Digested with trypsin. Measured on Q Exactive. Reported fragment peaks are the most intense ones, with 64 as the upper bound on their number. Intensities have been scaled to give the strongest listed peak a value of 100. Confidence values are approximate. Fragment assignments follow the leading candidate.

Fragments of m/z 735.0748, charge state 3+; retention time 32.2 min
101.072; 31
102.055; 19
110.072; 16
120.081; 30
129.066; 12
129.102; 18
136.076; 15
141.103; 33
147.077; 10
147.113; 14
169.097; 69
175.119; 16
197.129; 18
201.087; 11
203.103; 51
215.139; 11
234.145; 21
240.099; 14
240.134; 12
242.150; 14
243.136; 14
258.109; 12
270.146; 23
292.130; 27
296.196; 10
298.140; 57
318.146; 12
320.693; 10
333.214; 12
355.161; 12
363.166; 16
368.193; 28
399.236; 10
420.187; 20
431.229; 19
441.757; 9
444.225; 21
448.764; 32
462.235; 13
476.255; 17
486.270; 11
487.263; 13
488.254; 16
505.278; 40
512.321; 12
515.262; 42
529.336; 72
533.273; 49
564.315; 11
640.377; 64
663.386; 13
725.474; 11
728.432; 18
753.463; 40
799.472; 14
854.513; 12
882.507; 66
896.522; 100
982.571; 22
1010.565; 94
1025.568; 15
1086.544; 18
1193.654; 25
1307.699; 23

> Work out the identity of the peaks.
147.113 -> y1 | 234.145 -> y2 | 333.214 -> y3 | 529.336 -> y5 | 728.432 -> y7 | 799.472 -> y8 | 896.522 -> y9 | 448.764 -> y9²⁺ | 1025.568 -> y10 | 1193.654 -> y12 | 399.236 -> b3 | 512.321 -> b4 | 640.377 -> b5 | 320.693 -> b5²⁺ | 753.463 -> b6 | 882.507 -> b7 | 441.757 -> b7²⁺ | 1010.565 -> b8 | 1307.699 -> b11 | 129.102 -> y1-H2O | 854.513 -> a7 | 982.571 -> a8 | 141.103 -> PA-CO internal | 169.097 -> PA internal | 197.129 -> PV internal | 201.087 -> AE internal | 215.139 -> LE-CO internal | 240.099 -> EQ-H2O internal | 240.134 -> PAA internal | 242.150 -> LQ internal | 243.136 -> LE internal | 258.109 -> EQ internal | 296.196 -> PVV internal | 298.140 -> PAE internal | 355.161 -> EQP internal | 368.193 -> PAAQ internal | 564.315 -> PAAQPV internal | 101.072 -> imm Q | 102.055 -> imm E

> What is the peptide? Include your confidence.
RLELQLEQPAEPAAQPVVSK [0.99]

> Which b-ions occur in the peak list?
b3, b4, b5, b6, b7, b8 and b11.